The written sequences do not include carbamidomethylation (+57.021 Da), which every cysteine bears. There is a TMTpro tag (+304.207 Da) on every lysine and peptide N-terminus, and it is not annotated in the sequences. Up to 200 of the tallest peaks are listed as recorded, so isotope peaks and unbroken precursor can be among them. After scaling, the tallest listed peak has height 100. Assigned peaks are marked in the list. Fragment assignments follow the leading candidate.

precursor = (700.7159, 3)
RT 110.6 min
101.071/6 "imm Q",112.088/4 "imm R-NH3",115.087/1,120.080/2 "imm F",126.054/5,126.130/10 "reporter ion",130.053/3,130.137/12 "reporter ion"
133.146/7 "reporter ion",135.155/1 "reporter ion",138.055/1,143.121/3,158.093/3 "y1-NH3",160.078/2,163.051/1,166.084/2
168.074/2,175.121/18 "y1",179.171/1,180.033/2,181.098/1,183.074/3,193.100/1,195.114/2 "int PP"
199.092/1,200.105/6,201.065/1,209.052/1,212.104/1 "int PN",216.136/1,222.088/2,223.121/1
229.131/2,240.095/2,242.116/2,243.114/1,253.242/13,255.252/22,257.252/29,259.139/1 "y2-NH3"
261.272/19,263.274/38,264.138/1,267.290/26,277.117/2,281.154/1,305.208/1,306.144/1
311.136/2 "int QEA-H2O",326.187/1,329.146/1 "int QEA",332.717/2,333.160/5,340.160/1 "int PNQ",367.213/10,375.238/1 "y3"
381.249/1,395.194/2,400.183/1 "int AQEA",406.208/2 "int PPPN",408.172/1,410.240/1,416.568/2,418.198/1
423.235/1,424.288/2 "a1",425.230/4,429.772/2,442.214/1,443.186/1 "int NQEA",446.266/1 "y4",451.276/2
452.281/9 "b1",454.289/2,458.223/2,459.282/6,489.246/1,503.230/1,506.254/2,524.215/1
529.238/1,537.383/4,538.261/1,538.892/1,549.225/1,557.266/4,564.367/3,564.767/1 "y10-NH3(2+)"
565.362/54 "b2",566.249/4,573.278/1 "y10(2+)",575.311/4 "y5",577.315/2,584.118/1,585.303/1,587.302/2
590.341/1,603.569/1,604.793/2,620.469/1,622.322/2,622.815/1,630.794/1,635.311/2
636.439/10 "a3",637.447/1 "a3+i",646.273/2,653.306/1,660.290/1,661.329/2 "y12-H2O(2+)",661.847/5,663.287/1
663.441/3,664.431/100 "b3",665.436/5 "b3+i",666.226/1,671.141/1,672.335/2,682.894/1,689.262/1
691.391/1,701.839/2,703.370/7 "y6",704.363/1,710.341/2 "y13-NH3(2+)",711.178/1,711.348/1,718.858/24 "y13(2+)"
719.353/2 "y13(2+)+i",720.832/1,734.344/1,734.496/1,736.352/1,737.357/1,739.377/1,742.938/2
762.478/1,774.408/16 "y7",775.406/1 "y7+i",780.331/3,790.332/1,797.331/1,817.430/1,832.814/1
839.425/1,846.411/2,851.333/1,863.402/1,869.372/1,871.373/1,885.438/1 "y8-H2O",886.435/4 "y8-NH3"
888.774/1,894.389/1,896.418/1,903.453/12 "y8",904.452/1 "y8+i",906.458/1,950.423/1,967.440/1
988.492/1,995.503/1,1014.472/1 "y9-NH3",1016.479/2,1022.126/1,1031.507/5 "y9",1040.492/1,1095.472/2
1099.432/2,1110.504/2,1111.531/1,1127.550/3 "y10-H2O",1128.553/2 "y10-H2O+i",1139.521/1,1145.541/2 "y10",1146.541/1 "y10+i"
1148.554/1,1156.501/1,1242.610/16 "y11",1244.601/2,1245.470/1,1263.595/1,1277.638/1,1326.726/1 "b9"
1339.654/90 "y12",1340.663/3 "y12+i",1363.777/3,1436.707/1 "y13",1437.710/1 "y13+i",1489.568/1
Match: FLVPPPNQEAQEAVTR
Confidence: high, 99%
Alternatives: none
Chemical formula: C88[13C]7H151N23[15N]2O28
Explained intensity: 57%
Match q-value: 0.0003
Source protein: Plectin (LOC113834516, A0A8C2MMF7)
Location: 1001-1016
Protein's organism: Cricetulus griseus

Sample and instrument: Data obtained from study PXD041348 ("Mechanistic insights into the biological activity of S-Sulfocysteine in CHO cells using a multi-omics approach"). Organism(s): Cricetulus griseus. Recorded for this sample: run type: fraction series; strain: CHO-K1 GS; material: cells; extract: tryptic peptides, high pH reversed-phase fraction; fraction: fraction 3. The digest was prepared with trypsin. Instrument = timsTOF Pro.